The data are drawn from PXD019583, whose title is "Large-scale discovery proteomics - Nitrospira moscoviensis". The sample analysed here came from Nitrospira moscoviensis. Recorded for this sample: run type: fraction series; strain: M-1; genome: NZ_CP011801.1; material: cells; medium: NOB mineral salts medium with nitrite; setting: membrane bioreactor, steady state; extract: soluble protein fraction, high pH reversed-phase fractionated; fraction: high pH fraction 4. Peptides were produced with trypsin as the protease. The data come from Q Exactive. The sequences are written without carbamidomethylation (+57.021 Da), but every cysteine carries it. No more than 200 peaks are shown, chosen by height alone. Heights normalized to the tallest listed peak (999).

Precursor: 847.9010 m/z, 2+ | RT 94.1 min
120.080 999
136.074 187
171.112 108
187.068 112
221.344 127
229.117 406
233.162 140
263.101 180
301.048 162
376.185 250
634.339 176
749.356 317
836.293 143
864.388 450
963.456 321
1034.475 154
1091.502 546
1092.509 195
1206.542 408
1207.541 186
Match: IDFLDGAVDDVSCLR (0.99)
PTMs: only the fixed ones
Mass error: -6.3 ppm
Matched intensity: 84%
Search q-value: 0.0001
Species: Nitrospira moscoviensis
Observed mass: 1693.787 Da
Annotation: 120.080 Imm-F; 171.112 int. AV; 229.117 b2+; 263.101 int. DF; 376.185 b3+; 634.339 y5+; 749.356 y6+; 864.388 y7+; 963.456 y8+; 1034.475 y9+; 1091.502 y10+; 1092.509 y10+ M+1; 1206.542 y11+; 1207.541 y11+ M+1